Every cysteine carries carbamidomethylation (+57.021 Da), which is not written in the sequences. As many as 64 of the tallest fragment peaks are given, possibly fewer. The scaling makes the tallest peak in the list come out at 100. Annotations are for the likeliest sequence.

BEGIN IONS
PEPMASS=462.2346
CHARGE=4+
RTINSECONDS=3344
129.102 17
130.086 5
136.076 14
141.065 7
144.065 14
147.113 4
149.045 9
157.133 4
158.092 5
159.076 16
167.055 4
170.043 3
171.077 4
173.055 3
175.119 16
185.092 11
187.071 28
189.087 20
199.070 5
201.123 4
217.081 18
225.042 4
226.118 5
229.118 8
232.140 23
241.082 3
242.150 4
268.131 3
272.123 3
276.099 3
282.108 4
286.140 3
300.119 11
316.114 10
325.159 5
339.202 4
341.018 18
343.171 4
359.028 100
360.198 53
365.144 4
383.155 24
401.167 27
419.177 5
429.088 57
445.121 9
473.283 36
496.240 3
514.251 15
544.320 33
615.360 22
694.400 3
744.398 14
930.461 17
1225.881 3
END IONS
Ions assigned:
ion	m/z
y1	175.119
y2	232.140
y3	360.198
y4	473.283
y5	544.320
y6	615.360
y7	744.398
y9	930.461
b2	217.081
b4	419.177
y1-NH3	158.092
y3-NH3	343.171
b2-H2O	199.070
b3-H2O	300.119
b4-H2O	401.167
b5-H2O	514.251
a2	189.087
int GE-CO	159.076
int DG	173.055
int GE	187.071
int ID-CO	201.123
int ID	229.118
int IQ	242.150
int DGV	272.123
int IDG	286.140
int GEE	316.114
ID: DTTTIIDGVGEEAAIQGR
Reliability: 99%
Mods: none; Formula: C76H128N22O31; Error: -1.2 ppm; Bonds covered: 10 of 17; Protein's organism: Escherichia coli; Observed mass: 1844.909 Da; Stretches of unproven order: D1-T2, I5-V9, G10-E11

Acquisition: Sample organism: Escherichia coli. The study compares the proteome and transcriptome of Escherichia coli grown at 37°C and at febrile 42°C to explain why motility drops at high temperature. Proteomes were measured by data-independent acquisition, with a project-specific spectral library built from a pooled peptide sample split into high-pH fractions. enzyme=trypsin. Instrument | Q Exactive.